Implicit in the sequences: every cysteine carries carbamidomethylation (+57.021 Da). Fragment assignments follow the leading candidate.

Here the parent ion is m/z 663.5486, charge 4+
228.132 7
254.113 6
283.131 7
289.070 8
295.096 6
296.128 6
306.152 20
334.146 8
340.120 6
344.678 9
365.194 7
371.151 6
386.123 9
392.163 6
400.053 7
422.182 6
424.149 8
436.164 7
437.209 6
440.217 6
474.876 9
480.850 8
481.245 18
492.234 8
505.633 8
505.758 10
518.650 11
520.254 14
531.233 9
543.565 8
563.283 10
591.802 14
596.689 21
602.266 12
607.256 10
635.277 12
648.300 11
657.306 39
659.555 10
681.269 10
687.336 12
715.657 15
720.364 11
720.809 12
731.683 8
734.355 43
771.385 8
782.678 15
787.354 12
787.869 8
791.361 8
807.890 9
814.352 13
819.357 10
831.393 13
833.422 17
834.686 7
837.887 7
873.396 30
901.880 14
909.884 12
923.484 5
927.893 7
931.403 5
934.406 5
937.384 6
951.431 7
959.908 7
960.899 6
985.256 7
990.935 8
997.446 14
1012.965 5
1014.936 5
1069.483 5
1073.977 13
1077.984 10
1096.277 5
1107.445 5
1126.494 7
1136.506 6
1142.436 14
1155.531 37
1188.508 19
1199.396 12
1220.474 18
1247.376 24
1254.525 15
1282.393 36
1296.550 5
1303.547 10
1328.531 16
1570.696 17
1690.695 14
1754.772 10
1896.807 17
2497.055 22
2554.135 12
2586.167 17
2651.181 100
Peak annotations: b10++ (481.25) | y4 (520.25) | y8++ (531.23) | y5 (657.31) | y18+++ (715.66) | y11++ (720.81) | b8 (734.36) | b21+++ (782.68) | b15-NH3++ (787.35) | b9 (833.42) | y14++ (909.88) | y8-CH4SO (997.45) | y10 (1303.55) | y13 (1690.70) | y14-CH4SO (1754.77) | y22 (2554.14) | prec (2651.18)
Peptide candidates:
1. PGQSHAGVVQYSHNQM[Oxidation]QEHVDMR - confident, 99%
Molecular formula: C109H167N37O37S2; Monoisotopic mass: 2650.1765 Da; Precursor mass error: -4.2 ppm; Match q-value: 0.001; Protein: Collagen alpha-1(VI) chain (Col6a1, Q04857); Protein positions: 654-676; Organism: Mus musculus; Measured neutral mass: 2650.165 Da; Order not shown by the fragments: G2-H5, A6-V8, Y11-S12, N14-Q15, M16-E18, V20-D21, M22-R23

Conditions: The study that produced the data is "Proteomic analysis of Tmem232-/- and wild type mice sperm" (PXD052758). Origin (species): Mus musculus. The sample: material: sperm from caudal epididymis; time: 8 weeks old; multiplexed genotypes: Tmem232 knockout and wild type. Protein cleavage by trypsin. Note that the instrument was timsTOF Pro. Peaks come from MaxQuant's processed lists, in which most multiply charged fragments are given as 1+.